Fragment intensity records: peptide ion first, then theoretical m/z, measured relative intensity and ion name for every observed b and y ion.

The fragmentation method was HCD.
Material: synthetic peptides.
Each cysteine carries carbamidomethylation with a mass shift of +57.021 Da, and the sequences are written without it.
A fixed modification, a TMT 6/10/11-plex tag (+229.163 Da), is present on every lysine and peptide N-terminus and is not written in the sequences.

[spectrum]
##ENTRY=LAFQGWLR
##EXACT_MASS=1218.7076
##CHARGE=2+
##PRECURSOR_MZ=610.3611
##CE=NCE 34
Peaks
1045.603|29 [b7];
932.519|41 [b6];
877.468|71 [y7];
806.431|21 [y6];
746.440|65 [b5];
689.418|41 [b4];
659.362|14 [y5];
561.360|22 [b3];
531.304|9 [y4];
414.291|30 [b2];
343.254|57 [b1];
288.203|5 [y2];
175.119|100 [y1]

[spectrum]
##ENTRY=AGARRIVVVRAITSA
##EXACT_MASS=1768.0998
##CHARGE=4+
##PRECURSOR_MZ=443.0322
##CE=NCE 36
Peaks
816.494|5 [y8];
717.425|10 [y7];
585.367|20 [b4];
576.382|10 [b9 2+];
560.691|35 [b14 3+];
531.681|50 [b13 3+];
526.848|5 [b8 2+];
497.998|35 [b12 3+];
477.314|5 [b7 2+];
460.303|35 [b11 3+];
436.624|60 [b10 3+];
429.266|10 [b3];
427.780|20 [b6 2+];
384.591|10 [b9 3+];
371.238|20 [b5 2+];
358.229|10 [b2];
351.568|10 [b8 3+];
318.545|10 [b7 3+];
301.207|5 [b1];
293.187|10 [b4 2+];
285.522|5 [b6 3+];
278.135|5 [y3];
247.828|30 [b5 3+];
177.087|100 [y2]

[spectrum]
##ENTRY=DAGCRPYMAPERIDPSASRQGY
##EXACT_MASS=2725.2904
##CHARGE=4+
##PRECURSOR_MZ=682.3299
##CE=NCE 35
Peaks
969.462|4 [y17 2+];
920.936|1 [y16 2+];
865.416|42 [y8];
839.404|2 [y15 2+];
794.707|4 [y21 3+];
787.386|1 [b19 3+];
773.884|2 [y14 2+];
768.363|1 [y7];
739.342|4 [b11 2+];
738.365|1 [y13 2+];
735.352|1 [b18 3+];
681.331|2 [y6];
633.286|2 [b4];
626.294|9 [b9 2+];
625.318|1 [y11 2+];
621.301|100 [b14 3+];
610.294|1 [y5];
590.776|4 [b8 2+];
582.959|1 [b13 3+];
545.264|6 [b12 3+];
525.255|1 [b7 2+];
473.256|3 [b3];
433.212|1 [y8 2+];
416.234|1 [b2];
395.197|11 [b5 2+];
345.197|6 [b1];
239.103|1 [y2];
182.081|3 [y1]

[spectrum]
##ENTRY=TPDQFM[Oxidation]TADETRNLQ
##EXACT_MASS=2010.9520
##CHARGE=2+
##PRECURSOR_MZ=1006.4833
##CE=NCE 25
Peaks
1681.749|10 [y14];
1469.669|20 [y12];
1252.572|20 [b9];
933.449|30 [b14 2+];
841.378|30 [y14 2+];
760.395|50 [y6];
631.352|30 [y5];
543.298|90 [b3];
331.218|100 [b1]

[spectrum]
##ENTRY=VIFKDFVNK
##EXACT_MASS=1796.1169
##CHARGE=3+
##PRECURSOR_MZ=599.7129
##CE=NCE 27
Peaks
851.482|4 [y5];
736.456|37 [y4];
734.950|32 [y8 2+];
711.431|6 [b8 2+];
678.408|14 [y7 2+];
654.410|17 [b7 2+];
604.876|27 [b6 2+];
589.387|11 [y3];
531.342|100 [b5 2+];
490.319|10 [y2];
473.828|9 [b4 2+];
442.323|6 [b2];
376.276|7 [y1];
329.239|19 [b1]

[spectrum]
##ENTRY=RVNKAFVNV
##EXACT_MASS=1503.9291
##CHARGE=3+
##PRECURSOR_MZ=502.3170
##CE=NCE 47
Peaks
599.383|61 [b3];
587.877|47 [b6 2+];
514.342|100 [b5 2+];
485.340|11 [b2];
478.824|44 [b4 2+];
386.271|47 [b1];
300.195|11 [b3 2+];
232.129|31 [y2];
193.639|31 [b1 2+];
118.086|36 [y1]

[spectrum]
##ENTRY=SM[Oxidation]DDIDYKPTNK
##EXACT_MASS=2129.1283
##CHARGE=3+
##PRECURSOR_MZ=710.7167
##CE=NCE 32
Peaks
1085.466|2 [b7];
1045.677|1 [y5];
922.403|23 [b6];
907.474|2 [y11 2+];
877.937|2 [b11 2+];
833.956|4 [y10 2+];
776.443|18 [y9 2+];
721.866|21 [b8 2+];
718.929|28 [y8 2+];
694.292|10 [b4];
688.419|43 [y4];
662.387|5 [y7 2+];
604.874|100 [y6 2+];
591.366|3 [y3];
579.265|5 [b3];
523.342|6 [y5 2+];
490.319|3 [y2];
376.276|4 [y1];
317.202|3 [b1]

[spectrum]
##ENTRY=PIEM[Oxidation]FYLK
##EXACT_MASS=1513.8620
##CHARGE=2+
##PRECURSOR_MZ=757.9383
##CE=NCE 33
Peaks
1188.654|8 [y7];
1139.601|15 [b7];
1075.570|42 [y6];
1026.517|15 [b6];
946.527|19 [y5];
863.453|15 [b5];
799.492|54 [y4];
716.385|19 [b4];
652.423|50 [y3];
569.350|85 [b3];
489.360|46 [y2];
440.307|65 [b2];
376.276|100 [y1];
327.223|4 [b1]

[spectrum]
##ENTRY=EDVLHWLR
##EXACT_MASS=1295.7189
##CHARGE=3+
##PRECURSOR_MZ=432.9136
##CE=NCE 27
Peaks
823.451|2 [b5];
724.425|5 [y5];
686.392|63 [b4];
611.341|62 [y4];
573.308|77 [b3];
561.811|3 [b7 2+];
505.269|6 [b6 2+];
474.282|81 [y3];
474.240|25 [b2];
469.764|2 [y7 2+];
412.229|41 [b5 2+];
362.716|13 [y5 2+];
359.213|3 [b1];
306.174|100 [y4 2+];
288.203|17 [y2];
175.119|14 [y1]

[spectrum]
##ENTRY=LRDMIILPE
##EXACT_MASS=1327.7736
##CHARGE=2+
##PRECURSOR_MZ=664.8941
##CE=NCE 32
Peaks
1084.675|95 [b7];
971.591|47 [b6];
858.507|16 [b5];
745.423|3 [b4];
614.382|4 [b3];
591.367|9 [b8 2+];
542.841|88 [b7 2+];
499.355|2 [b2];
486.299|53 [b6 2+];
429.757|12 [b5 2+];
373.215|3 [b4 2+];
358.197|9 [y3];
343.254|2 [b1];
245.113|100 [y2]